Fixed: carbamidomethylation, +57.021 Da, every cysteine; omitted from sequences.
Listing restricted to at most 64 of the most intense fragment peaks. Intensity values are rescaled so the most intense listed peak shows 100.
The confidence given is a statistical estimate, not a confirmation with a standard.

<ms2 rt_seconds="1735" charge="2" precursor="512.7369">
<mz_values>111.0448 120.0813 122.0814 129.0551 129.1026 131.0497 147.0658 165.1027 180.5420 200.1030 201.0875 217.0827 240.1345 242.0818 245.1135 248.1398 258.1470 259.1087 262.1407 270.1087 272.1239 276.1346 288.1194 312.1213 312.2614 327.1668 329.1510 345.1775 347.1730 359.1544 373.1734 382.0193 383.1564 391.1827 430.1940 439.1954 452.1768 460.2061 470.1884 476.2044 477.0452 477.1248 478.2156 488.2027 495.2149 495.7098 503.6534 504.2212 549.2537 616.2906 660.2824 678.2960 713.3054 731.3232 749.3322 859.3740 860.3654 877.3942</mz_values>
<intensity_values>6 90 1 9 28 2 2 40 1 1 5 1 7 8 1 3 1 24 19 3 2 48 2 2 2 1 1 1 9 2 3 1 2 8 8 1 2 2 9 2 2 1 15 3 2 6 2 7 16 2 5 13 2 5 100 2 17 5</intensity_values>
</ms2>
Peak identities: 262.1407 [y2 +KD] | 391.1827 [y3 +E] | 478.2156 [y4 +S] | 549.2537 [y5 +A] | 678.2960 [y6 +E] | 749.3322 [y7 +A] | 877.3942 [y8 +Q] | 439.1954 [y8^2+] | 276.1346 [b2 +FQ] | 347.1730 [b3 +A] | 245.1135 [y2-NH3] | 373.1734 [y3-H2O] | 460.2061 [y4-H2O] | 660.2824 [y6-H2O] | 731.3232 [y7-H2O] | 859.3740 [y8-H2O] | 860.3654 [y8-NH3] | 430.1940 [y8-H2O^2+] | 259.1087 [b2-NH3] | 248.1398 [a2] | 504.2212 [precursor-NH3^2+] | 200.1030 [int QA] | 201.0875 [int AE] | 217.0827 [int SE] | 240.1345 [int EK-H2O] | 258.1470 [int EK] | 270.1087 [int EAS-H2O] | 272.1239 [int AEA] | 288.1194 [int EAS] | 327.1668 [int SEK-H2O] | 345.1775 [int SEK] | 359.1544 [int AEAS] | 120.0813 [imm F]
Plausible peptides: {"FQAEASEKD": "99%"}
Chemical formula: C43H65N11O18
Monoisotopic mass: 1023.4509 Da
Share of listed intensity explained: 76%
Cleavages seen: 7 of 8
Neutral mass: 1023.459 Da
Stretches of unproven order: K8-D9

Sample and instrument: Sample source (organism): Homo sapiens. Fragmented by HCD.